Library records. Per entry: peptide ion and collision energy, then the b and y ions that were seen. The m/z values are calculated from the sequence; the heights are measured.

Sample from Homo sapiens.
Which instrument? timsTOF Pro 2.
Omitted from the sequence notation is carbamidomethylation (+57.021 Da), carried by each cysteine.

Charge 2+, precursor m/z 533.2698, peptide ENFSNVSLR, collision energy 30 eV
x=375.235 y=76.1 "y3"
x=474.303 y=66.0 "y4"
x=588.346 y=86.2 "y5"
x=675.378 y=100.0 "y6"
x=691.305 y=34.0 "b6"
x=822.447 y=89.4 "y7"
x=936.490 y=38.3 "y8"

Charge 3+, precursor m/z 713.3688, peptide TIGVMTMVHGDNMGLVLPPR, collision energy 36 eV
x=369.224 y=100.0 "y3"
x=482.309 y=77.9 "y4"
x=581.377 y=83.8 "y5"
x=751.482 y=26.6 "y7"
x=818.919 y=58.4 "y15^2+"
x=885.441 y=53.9 "b17^2+"
x=962.484 y=72.1 "y18^2+"
x=1019.026 y=42.2 "y19^2+"
x=1111.593 y=30.5 "y10"
x=1168.614 y=33.8 "y11"
x=1305.673 y=49.3 "y12"
x=1444.638 y=39.0 "b14"
x=1557.722 y=27.9 "b15"

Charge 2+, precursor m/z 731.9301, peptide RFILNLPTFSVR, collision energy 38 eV
x=417.261 y=81.4 "b3"
x=706.388 y=100.0 "y6"
x=757.472 y=62.1 "b6"
x=955.572 y=22.1 "b8"
x=1046.599 y=77.2 "y9"
x=1159.683 y=65.5 "y10"
x=1288.741 y=37.9 "b11"
x=1306.752 y=46.9 "y11"